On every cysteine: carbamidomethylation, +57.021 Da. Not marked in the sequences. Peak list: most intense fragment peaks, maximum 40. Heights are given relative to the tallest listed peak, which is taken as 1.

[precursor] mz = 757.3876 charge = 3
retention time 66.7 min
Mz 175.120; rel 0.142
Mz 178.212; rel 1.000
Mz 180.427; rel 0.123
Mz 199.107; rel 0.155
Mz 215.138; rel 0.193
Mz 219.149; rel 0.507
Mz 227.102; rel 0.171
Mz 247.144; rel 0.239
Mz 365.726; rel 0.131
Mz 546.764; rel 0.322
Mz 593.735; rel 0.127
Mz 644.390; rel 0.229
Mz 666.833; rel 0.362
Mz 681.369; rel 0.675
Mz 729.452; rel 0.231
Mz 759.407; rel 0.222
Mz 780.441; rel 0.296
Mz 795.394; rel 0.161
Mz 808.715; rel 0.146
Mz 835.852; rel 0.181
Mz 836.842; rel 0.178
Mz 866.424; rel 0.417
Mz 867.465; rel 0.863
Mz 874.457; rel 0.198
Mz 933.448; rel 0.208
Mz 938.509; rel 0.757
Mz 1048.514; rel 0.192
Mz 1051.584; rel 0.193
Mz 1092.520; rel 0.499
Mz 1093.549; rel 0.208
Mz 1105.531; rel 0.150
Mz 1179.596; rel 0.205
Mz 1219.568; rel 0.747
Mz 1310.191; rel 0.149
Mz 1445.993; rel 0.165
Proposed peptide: RFNLIDDSSGNLASVTYK(+114.04)R (confidence 99%)
Theoretical neutral mass: 2269.1451 Da
Error: -1.8 ppm
Share of listed intensity explained: 48%
Source protein: Sodium-dependent neutral amino acid transporter B(0)AT2 (SLC6A15, Q9H2J7)
Location: 641-659
Taxon: Homo sapiens
Order not fixed by the main ion series: R1-I5, T16-K18
Peaks accounted for:
Mz 175.120; rel 0.142; assignment y1
Mz 178.212; rel 1.000; assignment unassigned
Mz 180.427; rel 0.123; assignment unassigned
Mz 199.107; rel 0.155; assignment unassigned
Mz 215.138; rel 0.193; assignment unassigned
Mz 219.149; rel 0.507; assignment unassigned
Mz 227.102; rel 0.171; assignment unassigned
Mz 247.144; rel 0.239; assignment unassigned
Mz 365.726; rel 0.131; assignment unassigned
Mz 546.764; rel 0.322; assignment unassigned
Mz 593.735; rel 0.127; assignment unassigned
Mz 644.390; rel 0.229; assignment b5
Mz 666.833; rel 0.362; assignment b12++
Mz 681.369; rel 0.675; assignment y4
Mz 729.452; rel 0.231; assignment unassigned
Mz 759.407; rel 0.222; assignment b6
Mz 780.441; rel 0.296; assignment y5
Mz 795.394; rel 0.161; assignment b15++
Mz 808.715; rel 0.146; assignment unassigned
Mz 835.852; rel 0.181; assignment unassigned
Mz 836.842; rel 0.178; assignment unassigned
Mz 866.424; rel 0.417; assignment unassigned
Mz 867.465; rel 0.863; assignment y6
Mz 874.457; rel 0.198; assignment b7
Mz 933.448; rel 0.208; assignment unassigned
Mz 938.509; rel 0.757; assignment y7
Mz 1048.514; rel 0.192; assignment b9
Mz 1051.584; rel 0.193; assignment y8
Mz 1092.520; rel 0.499; assignment unassigned
Mz 1093.549; rel 0.208; assignment unassigned
Mz 1105.531; rel 0.150; assignment b10
Mz 1179.596; rel 0.205; assignment unassigned
Mz 1219.568; rel 0.747; assignment b11
Mz 1310.191; rel 0.149; assignment unassigned
Mz 1445.993; rel 0.165; assignment unassigned

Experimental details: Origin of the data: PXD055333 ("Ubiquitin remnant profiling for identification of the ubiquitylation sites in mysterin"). Sample origin: Homo sapiens. Sample conditions: strain: HEK293T; material: cells; genotype: mysterin RING finger and ATPase mutant (H4014N/K2426A/K2775A) overexpression; extract: K-ε-GG ubiquitin remnant peptide enrichment. Digestion protease: trypsin. Instrument = Orbitrap Fusion Lumos; fragmentation = HCD.